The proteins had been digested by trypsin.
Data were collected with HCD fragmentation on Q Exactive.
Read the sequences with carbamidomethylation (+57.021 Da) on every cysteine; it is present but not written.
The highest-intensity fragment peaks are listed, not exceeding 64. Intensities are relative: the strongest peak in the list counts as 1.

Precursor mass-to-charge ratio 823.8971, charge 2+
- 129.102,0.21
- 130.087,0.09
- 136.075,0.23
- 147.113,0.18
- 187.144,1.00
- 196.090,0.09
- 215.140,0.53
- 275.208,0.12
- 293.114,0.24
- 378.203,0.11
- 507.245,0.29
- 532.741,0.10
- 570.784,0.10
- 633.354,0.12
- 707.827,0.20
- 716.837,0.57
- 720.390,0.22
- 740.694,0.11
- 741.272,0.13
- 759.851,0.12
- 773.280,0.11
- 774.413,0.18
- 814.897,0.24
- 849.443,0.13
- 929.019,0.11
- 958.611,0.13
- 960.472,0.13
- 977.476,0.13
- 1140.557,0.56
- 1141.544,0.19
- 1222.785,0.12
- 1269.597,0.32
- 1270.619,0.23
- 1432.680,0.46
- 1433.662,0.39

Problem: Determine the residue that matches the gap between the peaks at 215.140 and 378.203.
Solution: Observed difference: 163.063. Matching residue: tyrosine (Y). Residue mass: 163.063.

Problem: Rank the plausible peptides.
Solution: TIYEYQESN(+0.98)DKKK
Estimated confidence: 0.95
Other contenders: none in contention

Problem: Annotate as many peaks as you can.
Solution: 147.11 [y_1 +K]; 275.21 [y_2 +K]; 633.35 [y_5 +N(+0.98)DK]; 720.39 [y_6 +S]; 849.44 [y_7 +E]; 977.48 [y_8 +Q]; 1140.56 [y_9 +Y]; 570.78 [y_9 2+]; 1269.60 [y_10 +E]; 1432.68 [y_11 +Y]; 716.84 [y_11 2+]; 215.14 [b_2 +TI]; 378.20 [b_3 +Y]; 507.25 [b_4 +E]; 129.10 [y_1-H2O]; 130.09 [y_1-NH3]; 960.47 [y_8-NH3]; 707.83 [y_11-H2O 2+]; 187.14 [a_2]; 814.90 [prec-H2O 2+]; 293.11 [internal YE]; 136.08 [Y immonium]

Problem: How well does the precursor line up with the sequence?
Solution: Expected m/z 823.8990; deviation -2.4 ppm.

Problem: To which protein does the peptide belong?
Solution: 5'-3' exoribonuclease 1 (XRN1, P22147), residues 814 to 826.